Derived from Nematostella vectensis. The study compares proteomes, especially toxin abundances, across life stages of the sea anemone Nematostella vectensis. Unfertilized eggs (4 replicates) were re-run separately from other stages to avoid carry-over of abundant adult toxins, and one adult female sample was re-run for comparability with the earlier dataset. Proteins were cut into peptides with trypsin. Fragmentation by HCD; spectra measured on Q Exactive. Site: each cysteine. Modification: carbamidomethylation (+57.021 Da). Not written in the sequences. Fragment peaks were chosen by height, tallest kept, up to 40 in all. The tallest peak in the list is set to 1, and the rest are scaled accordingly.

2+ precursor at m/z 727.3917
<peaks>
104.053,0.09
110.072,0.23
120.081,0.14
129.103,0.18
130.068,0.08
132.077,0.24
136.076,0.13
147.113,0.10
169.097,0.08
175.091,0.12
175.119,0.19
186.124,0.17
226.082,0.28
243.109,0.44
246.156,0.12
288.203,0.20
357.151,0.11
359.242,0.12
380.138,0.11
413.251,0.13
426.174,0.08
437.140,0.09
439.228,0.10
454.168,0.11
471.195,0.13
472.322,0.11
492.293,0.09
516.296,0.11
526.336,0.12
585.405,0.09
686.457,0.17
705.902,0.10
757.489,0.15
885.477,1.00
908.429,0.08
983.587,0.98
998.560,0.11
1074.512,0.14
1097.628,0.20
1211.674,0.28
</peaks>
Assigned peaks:
mz,ion
175.12,y1
226.08,b2-NH3
243.11,b2
246.16,y2
357.15,b3
359.24,y3
454.17,b4-NH3
471.20,b4
472.32,y4
492.29,y9 2+
585.41,y5
686.46,y6
757.49,y7
983.59,y9
1097.63,y10
1211.67,y11
Suggested sequence: NQNNPEATLLLAR, 99%
PTMs: none | Calculated monoisotopic mass: 1452.7685 Da | Bond coverage: 10 of 12 | Protein match: Copper transport protein (NEMVEDRAFT_v1g215436, A7SPJ2) | Position in protein: 51-63 | Species: Nematostella vectensis | Measured neutral mass: 1452.769 Da